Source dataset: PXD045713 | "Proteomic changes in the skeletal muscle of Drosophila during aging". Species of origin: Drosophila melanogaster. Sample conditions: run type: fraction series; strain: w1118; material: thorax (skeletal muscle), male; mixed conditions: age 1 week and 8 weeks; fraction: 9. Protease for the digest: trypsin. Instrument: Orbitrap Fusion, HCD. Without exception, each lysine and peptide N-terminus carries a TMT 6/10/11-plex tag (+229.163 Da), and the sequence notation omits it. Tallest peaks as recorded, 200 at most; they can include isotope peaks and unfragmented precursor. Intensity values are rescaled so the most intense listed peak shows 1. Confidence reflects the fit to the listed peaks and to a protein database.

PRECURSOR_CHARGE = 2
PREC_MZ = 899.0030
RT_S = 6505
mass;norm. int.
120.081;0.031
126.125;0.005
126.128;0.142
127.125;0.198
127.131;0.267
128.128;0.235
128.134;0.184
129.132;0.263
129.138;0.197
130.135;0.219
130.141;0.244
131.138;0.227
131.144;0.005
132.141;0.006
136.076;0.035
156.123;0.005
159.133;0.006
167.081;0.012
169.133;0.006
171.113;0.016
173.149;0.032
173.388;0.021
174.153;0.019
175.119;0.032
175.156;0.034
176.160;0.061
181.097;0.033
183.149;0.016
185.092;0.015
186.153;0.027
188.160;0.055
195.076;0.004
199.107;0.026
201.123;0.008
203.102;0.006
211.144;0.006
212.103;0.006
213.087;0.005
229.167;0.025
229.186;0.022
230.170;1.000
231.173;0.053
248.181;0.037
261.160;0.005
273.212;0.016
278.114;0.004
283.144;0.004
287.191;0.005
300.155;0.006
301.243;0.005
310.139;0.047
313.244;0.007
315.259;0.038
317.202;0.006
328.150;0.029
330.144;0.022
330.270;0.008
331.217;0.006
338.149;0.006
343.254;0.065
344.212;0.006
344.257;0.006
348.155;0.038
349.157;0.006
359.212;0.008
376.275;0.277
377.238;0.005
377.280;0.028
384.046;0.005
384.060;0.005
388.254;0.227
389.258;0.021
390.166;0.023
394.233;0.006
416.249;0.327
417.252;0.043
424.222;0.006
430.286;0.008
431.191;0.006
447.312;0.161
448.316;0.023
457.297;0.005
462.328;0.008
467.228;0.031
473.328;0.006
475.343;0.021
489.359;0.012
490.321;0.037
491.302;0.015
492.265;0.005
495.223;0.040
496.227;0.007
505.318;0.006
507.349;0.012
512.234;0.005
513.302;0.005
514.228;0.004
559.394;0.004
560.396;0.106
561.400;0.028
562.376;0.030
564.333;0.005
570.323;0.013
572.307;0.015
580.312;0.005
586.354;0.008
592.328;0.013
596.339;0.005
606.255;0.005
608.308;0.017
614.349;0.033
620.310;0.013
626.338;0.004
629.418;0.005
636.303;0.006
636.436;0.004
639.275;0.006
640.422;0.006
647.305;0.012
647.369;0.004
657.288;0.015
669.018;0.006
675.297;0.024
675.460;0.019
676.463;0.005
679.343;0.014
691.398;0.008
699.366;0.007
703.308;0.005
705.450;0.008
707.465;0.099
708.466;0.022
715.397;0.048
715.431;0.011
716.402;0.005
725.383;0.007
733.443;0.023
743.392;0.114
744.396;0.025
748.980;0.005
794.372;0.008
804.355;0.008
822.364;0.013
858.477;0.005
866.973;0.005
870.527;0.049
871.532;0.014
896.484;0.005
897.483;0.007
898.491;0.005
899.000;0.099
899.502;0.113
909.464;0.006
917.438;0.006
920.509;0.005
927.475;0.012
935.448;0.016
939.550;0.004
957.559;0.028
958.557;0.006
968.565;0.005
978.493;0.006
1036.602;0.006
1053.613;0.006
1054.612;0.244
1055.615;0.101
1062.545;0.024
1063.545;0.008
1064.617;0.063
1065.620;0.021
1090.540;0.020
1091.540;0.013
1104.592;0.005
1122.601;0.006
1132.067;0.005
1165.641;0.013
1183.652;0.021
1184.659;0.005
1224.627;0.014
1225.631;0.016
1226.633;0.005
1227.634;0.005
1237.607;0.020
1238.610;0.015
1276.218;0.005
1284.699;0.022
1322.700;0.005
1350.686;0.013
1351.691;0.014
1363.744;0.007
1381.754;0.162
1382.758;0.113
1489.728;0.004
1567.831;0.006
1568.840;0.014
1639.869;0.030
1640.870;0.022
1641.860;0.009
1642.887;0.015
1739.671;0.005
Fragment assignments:
- 376.275: y1
- 447.312: y2
- 560.396: y3
- 707.465: y4
- 870.527: y5
- 957.559: y6
- 1054.612: y7
- 1183.652: y8
- 592.328: y8^2
- 1284.699: y9
- 1381.754: y10
- 416.249: b1
- 513.302: b2
- 614.349: b3
- 743.392: b4
- 927.475: b6
- 1090.540: b7
- 1237.607: b8
- 1350.686: b9
- 430.286: y2-NH3
- 939.550: y6-H2O
- 1036.602: y7-H2O
- 1165.641: y8-H2O
- 1363.744: y10-H2O
- 596.339: b3-H2O
- 725.383: b4-H2O
- 909.464: b6-H2O
- 388.254: a1
- 586.354: a3
- 715.397: a4
- 1062.545: a7
- 1322.700: a9
- 899.000: p^2
- 167.081: internal PS-H2O
- 171.113: internal PT-CO
- 181.097: internal PT-H2O
- 185.092: internal PS
- 199.107: internal PT
- 261.160: internal FL
- 310.139: internal PTE-H2O
- 328.150: internal PTE
- 330.144: internal PSY-H2O
- 348.155: internal PSY
- 424.222: internal YFL
- 495.223: internal PSYF
- 512.234: internal PTEPS
- 608.308: internal PSYFL
- 675.297: internal PTEPSY
- 679.343: internal PSYFLA
- 120.081: immonium F
- 136.076: immonium Y
- 230.170: whole tag
- 126.125: reporter ion
- 126.128: reporter ion
- 127.125: reporter ion
- 127.131: reporter ion
- 128.128: reporter ion
- 128.134: reporter ion
- 129.132: reporter ion
- 129.138: reporter ion
- 130.135: reporter ion
- 130.141: reporter ion
- 131.138: reporter ion
- 131.144: reporter ion
- 132.141: reporter ion M+1
- 231.173: whole tag M+1
- 349.157: internal PSY M+1
- 377.280: y1 M+1
- 389.258: a1 M+1
- 417.252: b1 M+1
- 448.316: y2 M+1
- 496.227: internal PSYF M+1
- 561.400: y3 M+1
- 708.466: y4 M+1
- 716.402: a4 M+1
- 744.396: b4 M+1
- 871.532: y5 M+1
- 899.502: p^2 M+1
- 958.557: y6 M+1
- 1055.615: y7 M+1
- 1063.545: a7 M+1
- 1091.540: b7 M+1
- 1184.659: y8 M+1
- 1238.610: b8 M+1
- 1351.691: b9 M+1
- 1382.758: y10 M+1
Putative IDs:
- WPTEPSYFLAK (confident)
Modified residues: only the fixed ones; Elemental formula: C82[13C]8H131N15[15N]2O21; Calculated monoisotopic mass: 1795.9915 Da; Precursor error: -0.0 ppm; Share of listed intensity explained: 82%; Backbone bonds with an ion: 10 of 10; Protein's organism: Drosophila melanogaster; Order not fixed by the main ion series: none